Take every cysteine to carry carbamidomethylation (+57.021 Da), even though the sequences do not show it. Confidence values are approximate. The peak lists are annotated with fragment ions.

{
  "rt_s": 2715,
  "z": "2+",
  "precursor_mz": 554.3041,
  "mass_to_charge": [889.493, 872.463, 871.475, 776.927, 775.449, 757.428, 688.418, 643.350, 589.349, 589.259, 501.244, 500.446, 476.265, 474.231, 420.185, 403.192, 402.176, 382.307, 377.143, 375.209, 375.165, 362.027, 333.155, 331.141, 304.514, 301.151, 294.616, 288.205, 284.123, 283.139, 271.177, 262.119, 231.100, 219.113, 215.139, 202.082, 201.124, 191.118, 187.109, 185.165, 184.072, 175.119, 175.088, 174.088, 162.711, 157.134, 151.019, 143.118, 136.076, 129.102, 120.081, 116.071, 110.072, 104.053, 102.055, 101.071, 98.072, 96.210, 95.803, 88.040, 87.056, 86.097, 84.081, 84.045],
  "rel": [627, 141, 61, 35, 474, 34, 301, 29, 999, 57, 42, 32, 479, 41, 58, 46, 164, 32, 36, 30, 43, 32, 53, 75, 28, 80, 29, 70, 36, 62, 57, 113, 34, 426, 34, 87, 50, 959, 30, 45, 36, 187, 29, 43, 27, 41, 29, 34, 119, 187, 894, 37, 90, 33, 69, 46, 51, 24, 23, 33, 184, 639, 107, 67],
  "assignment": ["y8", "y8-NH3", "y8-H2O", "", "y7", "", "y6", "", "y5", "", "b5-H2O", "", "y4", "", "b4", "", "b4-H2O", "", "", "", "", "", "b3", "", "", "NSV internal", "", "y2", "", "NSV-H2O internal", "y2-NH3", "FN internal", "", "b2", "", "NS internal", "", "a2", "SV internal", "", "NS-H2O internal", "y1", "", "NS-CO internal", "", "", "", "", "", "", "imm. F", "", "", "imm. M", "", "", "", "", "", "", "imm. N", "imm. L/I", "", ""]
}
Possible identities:
#1 AFNSVLGMIR - very strong
Molecular formula: C49H82N14O13S
Calculated mass: 1106.5906 Da
Intensity explained: 80%
Bond coverage: 7 of 9
Source protein: Homoserine dehydrogenase (ANACAC_03242, B0MH05)
Residues: 391-400
Species: Anaerostipes caccae
Observed mass: 1106.594 Da

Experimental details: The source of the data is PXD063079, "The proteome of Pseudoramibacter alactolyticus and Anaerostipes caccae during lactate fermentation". Species listed for the study: Anaerostipes caccae and Pseudoramibacter alactolyticus. Sample details: material: cells; time: mid-exponential phase. The proteins were cleaved with trypsin. These are HCD spectra acquired on Q Exactive.